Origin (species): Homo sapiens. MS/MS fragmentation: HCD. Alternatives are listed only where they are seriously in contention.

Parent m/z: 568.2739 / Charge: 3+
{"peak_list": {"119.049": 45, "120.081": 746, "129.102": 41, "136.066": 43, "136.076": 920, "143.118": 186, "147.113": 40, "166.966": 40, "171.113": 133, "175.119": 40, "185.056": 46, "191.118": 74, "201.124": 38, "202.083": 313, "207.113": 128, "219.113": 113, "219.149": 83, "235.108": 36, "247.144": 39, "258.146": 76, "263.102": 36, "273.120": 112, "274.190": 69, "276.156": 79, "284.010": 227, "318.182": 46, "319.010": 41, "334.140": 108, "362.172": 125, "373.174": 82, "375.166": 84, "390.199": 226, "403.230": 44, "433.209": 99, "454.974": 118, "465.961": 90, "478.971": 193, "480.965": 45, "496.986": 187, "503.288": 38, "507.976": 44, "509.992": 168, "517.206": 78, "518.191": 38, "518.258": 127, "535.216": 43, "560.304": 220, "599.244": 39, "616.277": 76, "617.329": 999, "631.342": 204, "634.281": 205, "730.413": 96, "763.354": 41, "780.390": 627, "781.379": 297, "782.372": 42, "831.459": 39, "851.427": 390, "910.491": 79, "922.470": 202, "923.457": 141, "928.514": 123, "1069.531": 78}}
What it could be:
- SNAFDVFAAYGGLNEK [0.99]
Error: +0.0 ppm
Backbone bonds with an ion: 13 of 15
Measured neutral mass: 1701.800 Da
Residues whose order the peaks leave open: S1-N2, F4-D5
Peak annotations: y6 617.329, Y immonium 136.076, F immonium 120.081, y7 780.390, y8 851.427, b2 202.083, y3 390.199, y5 560.304, b6 634.281, y9 922.470, internal GL-28 143.118, internal GL 171.113, internal AY-28 207.113, internal FDV 362.172, internal AF 219.113, b3 273.120, internal AFD 334.140, internal AFDV 433.209, internal VF-28 219.149, y3-17 373.174, y2 276.156, y10 1069.531, b5-18 517.206, y2-18 258.146, b6-18 616.277, internal AF-28 191.118, internal VFA 318.182, b2-17 185.056, b5 535.216, y1-18 129.102, y1 147.113, internal VF 247.144, y4 503.288, b5-17 518.191, internal FD 263.102, internal AY 235.108